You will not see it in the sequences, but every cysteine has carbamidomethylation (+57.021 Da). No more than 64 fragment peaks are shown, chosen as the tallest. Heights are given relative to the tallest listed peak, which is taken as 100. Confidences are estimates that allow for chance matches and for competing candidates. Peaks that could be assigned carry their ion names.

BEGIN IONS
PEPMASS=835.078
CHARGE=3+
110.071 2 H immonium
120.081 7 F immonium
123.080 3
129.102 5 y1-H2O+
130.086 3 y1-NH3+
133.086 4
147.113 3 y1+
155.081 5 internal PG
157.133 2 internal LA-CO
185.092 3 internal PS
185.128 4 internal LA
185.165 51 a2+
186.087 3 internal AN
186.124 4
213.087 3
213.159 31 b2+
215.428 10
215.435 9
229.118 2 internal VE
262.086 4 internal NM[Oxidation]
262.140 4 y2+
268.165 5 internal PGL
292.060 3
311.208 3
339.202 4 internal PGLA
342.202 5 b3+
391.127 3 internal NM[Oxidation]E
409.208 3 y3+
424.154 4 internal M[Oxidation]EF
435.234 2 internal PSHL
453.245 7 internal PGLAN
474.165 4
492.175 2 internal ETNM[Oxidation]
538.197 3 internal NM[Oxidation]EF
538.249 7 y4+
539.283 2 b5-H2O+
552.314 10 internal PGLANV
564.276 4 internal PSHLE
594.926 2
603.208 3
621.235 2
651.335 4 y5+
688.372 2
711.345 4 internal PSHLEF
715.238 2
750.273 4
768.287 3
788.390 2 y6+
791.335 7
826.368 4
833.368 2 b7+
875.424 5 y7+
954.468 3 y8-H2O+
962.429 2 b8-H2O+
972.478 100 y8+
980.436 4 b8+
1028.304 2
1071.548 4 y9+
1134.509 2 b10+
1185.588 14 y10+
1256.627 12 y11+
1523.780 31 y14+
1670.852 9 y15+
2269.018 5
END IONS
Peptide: LVETNM[Oxidation]EFPGLANVPSHLEFDK (0.99)
Calculated mass: 2502.2101 Da; Explained intensity: 83%; Bond coverage: 16 of 21; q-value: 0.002; Observed mass: 2502.212 Da; Residues the ladder does not order: L1-V2, T4-E7, P9-G10

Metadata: Organism of origin: Synechocystis sp. PCC 6803. Protein cleavage by trypsin. Analysis was carried out on Q Exactive HF. Note that fragments of known charge are reported as if singly charged.